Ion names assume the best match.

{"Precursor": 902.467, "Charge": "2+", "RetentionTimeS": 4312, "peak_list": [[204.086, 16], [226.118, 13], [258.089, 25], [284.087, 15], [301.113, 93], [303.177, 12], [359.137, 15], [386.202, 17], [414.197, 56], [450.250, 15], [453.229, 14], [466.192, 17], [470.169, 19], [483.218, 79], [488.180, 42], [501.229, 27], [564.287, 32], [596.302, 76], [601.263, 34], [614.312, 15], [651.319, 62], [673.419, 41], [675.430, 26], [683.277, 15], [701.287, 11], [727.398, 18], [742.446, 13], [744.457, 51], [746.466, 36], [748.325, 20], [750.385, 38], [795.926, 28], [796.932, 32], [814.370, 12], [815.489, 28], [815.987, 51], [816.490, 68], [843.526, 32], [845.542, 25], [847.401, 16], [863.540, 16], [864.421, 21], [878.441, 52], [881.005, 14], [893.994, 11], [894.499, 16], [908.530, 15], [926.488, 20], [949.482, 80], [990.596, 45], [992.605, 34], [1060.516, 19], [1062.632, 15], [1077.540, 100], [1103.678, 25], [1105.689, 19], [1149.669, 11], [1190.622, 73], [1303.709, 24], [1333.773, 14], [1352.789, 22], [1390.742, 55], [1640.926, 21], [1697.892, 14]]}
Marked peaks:
  303.177 y2+ +QR
  450.250 y3+ +F
  564.287 y4+ +N
  651.319 y5+ +S
  750.385 y6+ +V
  878.441 y7+ +Q
  949.482 y8+ +A
  1077.540 y9+ +Q
  1190.622 y10+ +L
  1303.709 y11+ +L
  1390.742 y12+ +S
  301.113 b2+ +(carb)-QE
  414.197 b3+ +I
  501.229 b4+ +S
  614.312 b5+ +L
  727.398 b6+ +L
  926.488 b8+ +QA
  1060.516 y9-NH3+
  284.087 b2-NH3+
  483.218 b4-H2O+
  596.302 b5-H2O+
  386.202 a3+
Candidate peptides: {"(carb)-QEISLLQAQVSNFQR": 0.99}
Mods: carbamylation on the N-terminus
Elemental formula: C77H126N24O26
Theoretical neutral mass: 1802.9275 Da
Explained intensity: 49%
Source protein: Endosome-associated-trafficking regulator 1 (ENTR1, Q96C92)
Location: 350-364
Residues whose order the peaks leave open: Q1-E2, Q14-R15

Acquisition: Material from Homo sapiens was analysed. Recorded for this sample: strain: BT-474; material: cultured breast cancer cells; extract: full proteome, hydrophilic strong anion exchange fractionation; fraction: 4. Digestion enzyme: trypsin. Fragmentation method: HCD.